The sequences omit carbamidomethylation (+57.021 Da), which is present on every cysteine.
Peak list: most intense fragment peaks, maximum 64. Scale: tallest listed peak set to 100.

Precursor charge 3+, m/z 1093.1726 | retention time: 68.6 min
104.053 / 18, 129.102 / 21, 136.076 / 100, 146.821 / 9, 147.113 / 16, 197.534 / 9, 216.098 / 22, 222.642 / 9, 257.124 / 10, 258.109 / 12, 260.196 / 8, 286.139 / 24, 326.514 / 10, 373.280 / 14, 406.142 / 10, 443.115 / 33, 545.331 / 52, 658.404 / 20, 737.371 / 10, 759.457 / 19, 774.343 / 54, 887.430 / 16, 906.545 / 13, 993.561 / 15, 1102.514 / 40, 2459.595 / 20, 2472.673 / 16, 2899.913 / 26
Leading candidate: KMQQEEISQYMASGQEDDADSFTLGDLLK
Reliability: 0.90
Theoretical neutral mass: 3276.4802 Da
Precursor error: +4.8 ppm
Share of listed intensity explained: 74%
Bonds covered: 10 of 28
Source protein: Cytidylate kinase (rpsA, A0A0B7GP67)
Residues: 770-798
Fragment assignments:
104.053  Imm-M
129.102  y1-H2O
136.076  Imm-Y
147.113  y1
216.098  SQ internal
257.124  QQ internal
258.109  QE internal
260.196  y2
286.139  LGD internal
373.280  y3
545.331  y5
658.404  y6
759.457  y7
774.343  b6
887.430  b7
993.561  y9
1102.514  b9

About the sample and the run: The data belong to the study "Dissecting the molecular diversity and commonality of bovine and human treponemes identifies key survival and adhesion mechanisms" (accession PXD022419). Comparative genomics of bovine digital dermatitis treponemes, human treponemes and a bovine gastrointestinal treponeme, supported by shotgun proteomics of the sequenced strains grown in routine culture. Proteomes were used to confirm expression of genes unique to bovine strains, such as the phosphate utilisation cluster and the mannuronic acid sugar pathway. The sample: material: cell pellet. Enzymatic digestion was performed using trypsin. The spectra were recorded on Q Exactive.